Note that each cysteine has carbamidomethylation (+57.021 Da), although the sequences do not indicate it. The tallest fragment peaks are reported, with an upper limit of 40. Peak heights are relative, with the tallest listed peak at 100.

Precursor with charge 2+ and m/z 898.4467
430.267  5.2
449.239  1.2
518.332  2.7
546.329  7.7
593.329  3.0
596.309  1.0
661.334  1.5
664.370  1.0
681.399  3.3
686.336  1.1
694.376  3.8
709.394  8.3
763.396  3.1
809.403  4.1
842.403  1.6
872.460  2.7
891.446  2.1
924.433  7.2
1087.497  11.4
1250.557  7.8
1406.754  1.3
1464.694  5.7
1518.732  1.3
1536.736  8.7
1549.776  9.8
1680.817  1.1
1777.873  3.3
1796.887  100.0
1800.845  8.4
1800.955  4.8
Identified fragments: 430.267: y4, 593.329: y5, 694.376: y6, 809.403: y7, 924.433: y8, 1087.497: y9, 1250.557: y10, 1464.694: y11, 546.329: b4, 709.394: b5, 872.460: b6, 518.332: a4, 681.399: a5, 449.239: int. AK[+86.0368]Y, 596.309: int. FAK[+86.0368]Y
Candidate sequences:
1. LFAK[+86.0368]YYDDTYPSVK (strong, 90%)
Bond coverage: 8 of 13; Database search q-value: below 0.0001; Measured neutral mass: 1794.879 Da; Order taken from the database: L1-A3, P11-K14

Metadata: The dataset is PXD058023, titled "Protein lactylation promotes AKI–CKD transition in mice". Organism: Mus musculus. Experimental condition: material: kidney. Digestion protease: trypsin. Which instrument? timsTOF Pro. Charge deconvolution was applied to those fragments whose charge was readable.